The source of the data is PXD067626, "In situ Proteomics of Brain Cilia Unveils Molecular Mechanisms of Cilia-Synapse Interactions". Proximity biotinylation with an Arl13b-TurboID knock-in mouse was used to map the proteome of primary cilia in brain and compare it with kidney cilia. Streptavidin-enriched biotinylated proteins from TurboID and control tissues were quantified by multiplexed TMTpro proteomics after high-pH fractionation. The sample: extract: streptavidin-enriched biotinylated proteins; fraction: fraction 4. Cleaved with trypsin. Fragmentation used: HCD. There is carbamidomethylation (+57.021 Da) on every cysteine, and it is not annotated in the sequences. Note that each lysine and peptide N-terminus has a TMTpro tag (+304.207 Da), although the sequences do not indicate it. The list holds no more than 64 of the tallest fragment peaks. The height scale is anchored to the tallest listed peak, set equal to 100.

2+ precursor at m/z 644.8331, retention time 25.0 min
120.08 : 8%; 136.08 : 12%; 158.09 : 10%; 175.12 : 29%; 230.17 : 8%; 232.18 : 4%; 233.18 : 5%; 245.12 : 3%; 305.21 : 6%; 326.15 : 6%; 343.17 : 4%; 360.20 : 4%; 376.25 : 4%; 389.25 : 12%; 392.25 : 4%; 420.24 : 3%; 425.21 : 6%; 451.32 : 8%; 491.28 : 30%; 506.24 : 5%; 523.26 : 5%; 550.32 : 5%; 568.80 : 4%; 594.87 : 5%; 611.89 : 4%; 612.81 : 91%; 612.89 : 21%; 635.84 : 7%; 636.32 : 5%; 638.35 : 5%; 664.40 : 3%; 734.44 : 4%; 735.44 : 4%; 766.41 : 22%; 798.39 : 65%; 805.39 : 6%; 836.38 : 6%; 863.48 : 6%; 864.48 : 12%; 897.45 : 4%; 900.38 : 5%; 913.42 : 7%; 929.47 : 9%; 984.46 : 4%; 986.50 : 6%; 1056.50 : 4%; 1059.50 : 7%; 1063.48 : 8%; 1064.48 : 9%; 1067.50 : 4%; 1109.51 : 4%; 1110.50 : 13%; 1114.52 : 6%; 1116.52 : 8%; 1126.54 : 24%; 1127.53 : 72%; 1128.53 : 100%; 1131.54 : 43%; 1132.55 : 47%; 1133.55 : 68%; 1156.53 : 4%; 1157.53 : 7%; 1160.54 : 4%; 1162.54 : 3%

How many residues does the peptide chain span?
Peptide length = 8 residues.

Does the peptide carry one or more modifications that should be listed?
None.

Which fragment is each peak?
120.08: imm(F), 136.08: imm(Y), 158.09: y1-17, 175.12: y1, 305.21: cleaved tag, 343.17: y3-17, 360.20: y3, 376.25: b1, 491.28: b2, 506.24: y4-17, 523.26: y4, 636.32: precursor-17^2, 638.35: b3, 766.41: b4, 798.39: y6, 913.42: y7, 929.47: b5, 986.50: b6

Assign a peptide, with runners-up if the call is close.
ADFQYGQR (confidence 0.99)

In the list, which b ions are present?
b1, b2, b3, b4, b5 and b6.

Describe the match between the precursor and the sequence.
Against the calculated m/z of 644.8339, the error is -1.2 ppm.

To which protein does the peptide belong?
Alpha/beta hydrolase domain-containing protein 17A (Abhd17a, Q99JW1), residues 74 to 81.

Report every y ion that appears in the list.
y1, y3, y4, y6 and y7.